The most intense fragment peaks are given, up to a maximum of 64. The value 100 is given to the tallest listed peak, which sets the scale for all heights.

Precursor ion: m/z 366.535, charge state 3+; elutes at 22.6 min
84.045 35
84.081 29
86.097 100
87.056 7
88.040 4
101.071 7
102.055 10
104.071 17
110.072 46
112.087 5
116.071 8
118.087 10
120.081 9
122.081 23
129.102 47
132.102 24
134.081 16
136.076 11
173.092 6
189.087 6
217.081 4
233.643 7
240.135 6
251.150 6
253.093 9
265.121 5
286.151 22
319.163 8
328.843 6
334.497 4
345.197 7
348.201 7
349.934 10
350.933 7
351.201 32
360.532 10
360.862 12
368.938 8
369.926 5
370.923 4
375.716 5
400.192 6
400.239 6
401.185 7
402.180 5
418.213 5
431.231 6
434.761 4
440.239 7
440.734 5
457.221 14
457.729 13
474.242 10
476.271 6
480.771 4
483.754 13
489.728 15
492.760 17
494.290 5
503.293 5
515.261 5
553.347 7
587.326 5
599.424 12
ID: HDKIQKESL, very strong, 98%
Theoretical neutral mass: 1096.5877 Da
Share of listed intensity explained: 42%
Cleavages seen: 6 of 8
Protein match: Uncharacterized protein C12orf60 (C12orf60, Q5U649)
Residues: 78-86
Precursor neutral mass: 1096.583 Da
Order taken from the database: K3-Q5
Marked peaks: 84.045 (E-H2O immonium), 84.081 (K-NH3 immonium), 86.097 (L/I immonium), 88.040 (D immonium), 101.071 (Q immonium), 102.055 (E immonium), 110.072 (H immonium), 132.102 (y1+), 253.093 (b2+), 360.532 (precursor-H2O+++), 360.862 (precursor-NH3+++), 375.716 (b6++), 431.231 (b7-H2O++), 440.239 (b7++), 476.271 (y4+), 480.771 (y8++), 483.754 (b8++)

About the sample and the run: Sample: Homo sapiens. Enzyme field: none; sample not digested. Spectra from Q Exactive, fragmentation method HCD.